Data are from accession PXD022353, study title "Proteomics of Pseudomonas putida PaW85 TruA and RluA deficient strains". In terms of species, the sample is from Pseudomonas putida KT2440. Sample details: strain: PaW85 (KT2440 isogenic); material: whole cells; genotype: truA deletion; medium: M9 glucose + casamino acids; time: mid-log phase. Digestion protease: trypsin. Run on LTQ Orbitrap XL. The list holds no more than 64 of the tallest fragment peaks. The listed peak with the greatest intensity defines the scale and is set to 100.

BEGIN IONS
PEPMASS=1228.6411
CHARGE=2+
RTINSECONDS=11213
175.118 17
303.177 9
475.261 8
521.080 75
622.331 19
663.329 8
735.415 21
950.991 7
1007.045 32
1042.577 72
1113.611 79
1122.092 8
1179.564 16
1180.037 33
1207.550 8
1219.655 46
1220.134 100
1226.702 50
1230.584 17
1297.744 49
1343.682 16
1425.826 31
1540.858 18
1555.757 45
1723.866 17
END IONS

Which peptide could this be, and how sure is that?
TLNDLTEEDKALAGHILFTAQR
How sure: 99%

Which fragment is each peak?
175.118 (y1), 303.177 (y2), 475.261 (y4), 622.331 (y5), 663.329 (b12-H2O^2), 735.415 (y6), 1007.045 (y18^2), 1042.577 (y9), 1113.611 (y10), 1220.134 (precursor-NH3^2), 1226.702 (y11), 1230.584 (b11), 1297.744 (y12), 1343.682 (b12), 1425.826 (y13), 1540.858 (y14)

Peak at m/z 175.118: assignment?
The peak at m/z 175.118 belongs to y1, i.e. the last residue (R), charge 1+.

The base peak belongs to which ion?
The annotation at m/z 1220.134 is precursor-NH3^2, which stands for the whole peptide after loss of ammonia.

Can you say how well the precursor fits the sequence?
The calculated m/z is 1228.6426, so the error is -1.2 ppm.

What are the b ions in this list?
b11 and b12.